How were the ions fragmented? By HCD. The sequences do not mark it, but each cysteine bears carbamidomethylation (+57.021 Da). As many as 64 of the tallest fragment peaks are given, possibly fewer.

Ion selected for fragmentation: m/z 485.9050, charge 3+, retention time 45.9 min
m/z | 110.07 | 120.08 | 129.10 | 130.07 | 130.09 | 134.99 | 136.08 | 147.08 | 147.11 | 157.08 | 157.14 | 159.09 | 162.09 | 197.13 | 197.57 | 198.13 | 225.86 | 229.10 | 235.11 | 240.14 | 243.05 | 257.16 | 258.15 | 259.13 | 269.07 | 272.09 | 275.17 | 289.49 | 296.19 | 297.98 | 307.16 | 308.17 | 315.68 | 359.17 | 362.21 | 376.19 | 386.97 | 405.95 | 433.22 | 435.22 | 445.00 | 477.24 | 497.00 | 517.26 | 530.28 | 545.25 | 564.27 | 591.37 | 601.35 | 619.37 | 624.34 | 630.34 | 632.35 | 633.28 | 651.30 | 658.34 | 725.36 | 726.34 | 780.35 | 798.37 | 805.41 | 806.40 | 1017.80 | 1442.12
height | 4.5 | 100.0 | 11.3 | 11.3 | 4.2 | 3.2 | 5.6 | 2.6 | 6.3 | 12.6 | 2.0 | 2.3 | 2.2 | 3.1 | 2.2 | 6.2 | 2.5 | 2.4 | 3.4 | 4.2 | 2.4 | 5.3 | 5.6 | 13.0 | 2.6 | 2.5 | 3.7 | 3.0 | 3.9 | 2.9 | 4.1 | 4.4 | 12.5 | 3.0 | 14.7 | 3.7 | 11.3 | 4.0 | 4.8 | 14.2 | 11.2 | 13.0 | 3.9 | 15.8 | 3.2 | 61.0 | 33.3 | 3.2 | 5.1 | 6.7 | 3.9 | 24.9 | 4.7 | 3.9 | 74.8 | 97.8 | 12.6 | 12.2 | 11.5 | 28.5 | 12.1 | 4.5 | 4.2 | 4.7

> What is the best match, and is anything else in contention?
{"DRSWLFSSDSQK": "99%"}

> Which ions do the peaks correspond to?
120.08 → imm F
129.10 → y1-H2O
130.09 → y1-NH3
147.11 → y1
159.09 → imm W
235.11 → int FS
257.16 → y2-H2O
258.15 → y2-NH3
275.17 → y2
359.17 → b3
362.21 → y3
435.22 → int LFSS
477.24 → y4
517.26 → a4
545.25 → b4
564.27 → y5
630.34 → a5
633.28 → y6-H2O
651.30 → y6
658.34 → b5
780.35 → y7-H2O
798.37 → y7
805.41 → b6

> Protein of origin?
tRNA (cytosine(34)-C(5))-methyltransferase, mitochondrial (NSUN3, Q9H649), residues 217 to 228.

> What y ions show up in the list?
y1, y2, y3, y4, y5, y6 and y7.